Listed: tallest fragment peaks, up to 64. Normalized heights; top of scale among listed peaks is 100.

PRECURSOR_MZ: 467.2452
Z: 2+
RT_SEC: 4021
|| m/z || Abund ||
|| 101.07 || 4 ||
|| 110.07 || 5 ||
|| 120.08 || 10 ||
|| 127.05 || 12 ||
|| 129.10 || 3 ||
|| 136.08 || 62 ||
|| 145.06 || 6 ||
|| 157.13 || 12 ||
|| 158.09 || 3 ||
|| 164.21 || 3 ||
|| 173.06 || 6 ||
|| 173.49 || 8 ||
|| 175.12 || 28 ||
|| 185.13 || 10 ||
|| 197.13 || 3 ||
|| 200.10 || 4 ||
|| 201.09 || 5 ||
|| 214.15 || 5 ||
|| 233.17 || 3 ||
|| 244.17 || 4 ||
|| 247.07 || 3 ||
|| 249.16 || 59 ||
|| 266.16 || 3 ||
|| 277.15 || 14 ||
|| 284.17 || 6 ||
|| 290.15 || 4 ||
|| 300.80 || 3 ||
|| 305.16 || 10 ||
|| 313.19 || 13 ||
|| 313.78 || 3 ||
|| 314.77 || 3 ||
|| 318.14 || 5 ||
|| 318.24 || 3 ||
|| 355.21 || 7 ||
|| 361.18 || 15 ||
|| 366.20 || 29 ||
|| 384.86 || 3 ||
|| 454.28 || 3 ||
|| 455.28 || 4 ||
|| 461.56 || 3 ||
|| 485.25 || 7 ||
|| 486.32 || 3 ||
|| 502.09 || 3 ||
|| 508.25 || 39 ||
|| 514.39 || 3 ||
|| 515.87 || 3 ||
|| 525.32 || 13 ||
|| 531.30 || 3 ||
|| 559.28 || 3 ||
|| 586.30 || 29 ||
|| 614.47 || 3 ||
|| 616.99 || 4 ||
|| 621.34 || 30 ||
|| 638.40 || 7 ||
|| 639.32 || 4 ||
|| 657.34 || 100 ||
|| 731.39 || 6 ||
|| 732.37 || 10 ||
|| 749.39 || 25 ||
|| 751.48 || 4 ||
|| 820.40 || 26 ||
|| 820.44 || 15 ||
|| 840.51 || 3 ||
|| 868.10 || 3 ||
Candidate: LYATYFR (99%)
PTMs: none
Chemical formula: C46H64N10O11
Monoisotopic mass: 932.4756 Da
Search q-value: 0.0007
Protein: Alanine--tRNA ligase (CHLRE_02g143200v5, A0A2K3E3Y9)
Position in protein: 350-356
Organism: Chlamydomonas reinhardtii
Stretches of unproven order: Y5-F6
Fragment ions:
ion	m/z
y1	175.12
y3	485.25
y4	586.30
y5	657.34
y6	820.40
b2	277.15
y1-17	158.09
y2-17	305.16
y5-18	639.32
a2	249.16
immonium F	120.08
immonium Y	136.08

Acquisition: The biological source of the sample is Chlamydomonas reinhardtii. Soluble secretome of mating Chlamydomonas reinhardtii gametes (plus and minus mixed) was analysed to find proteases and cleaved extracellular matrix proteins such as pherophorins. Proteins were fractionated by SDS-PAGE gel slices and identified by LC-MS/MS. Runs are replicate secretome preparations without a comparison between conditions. Enzyme: trypsin. Spectra from Orbitrap Fusion.